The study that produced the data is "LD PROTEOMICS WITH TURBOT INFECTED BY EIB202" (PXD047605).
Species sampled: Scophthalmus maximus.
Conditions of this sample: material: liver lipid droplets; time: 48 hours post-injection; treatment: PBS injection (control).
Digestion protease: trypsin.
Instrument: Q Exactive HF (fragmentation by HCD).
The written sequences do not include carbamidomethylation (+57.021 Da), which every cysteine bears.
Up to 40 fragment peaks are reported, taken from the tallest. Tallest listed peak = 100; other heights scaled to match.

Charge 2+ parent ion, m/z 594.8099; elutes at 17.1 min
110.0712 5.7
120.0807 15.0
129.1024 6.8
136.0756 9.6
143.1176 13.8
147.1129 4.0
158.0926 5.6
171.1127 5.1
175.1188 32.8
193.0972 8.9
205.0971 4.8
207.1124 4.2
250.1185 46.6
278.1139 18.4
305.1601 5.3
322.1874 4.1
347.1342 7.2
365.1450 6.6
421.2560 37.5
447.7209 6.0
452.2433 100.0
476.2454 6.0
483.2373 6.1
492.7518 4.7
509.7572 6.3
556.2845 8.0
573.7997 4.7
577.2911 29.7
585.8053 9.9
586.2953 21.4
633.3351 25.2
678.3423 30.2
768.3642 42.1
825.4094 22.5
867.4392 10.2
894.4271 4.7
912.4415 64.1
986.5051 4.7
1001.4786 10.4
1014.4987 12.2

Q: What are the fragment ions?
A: y1 175.1188; y2 322.1874; y3 421.2560; y5 633.3351; y7^2 452.2433; y8^2 509.7572; b2 171.1127; b5 556.2845; b7 768.3642; b8 867.4392; b9 1014.4987; y1-NH3 158.0926; y2-NH3 305.1601; y8-NH3 1001.4786; a2 143.1176; a9 986.5051; parent-H2O^2 585.8053; parent-NH3^2 586.2953; F immonium 120.0807

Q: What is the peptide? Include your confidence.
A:
1. GLDNRPDVFR - high, 99%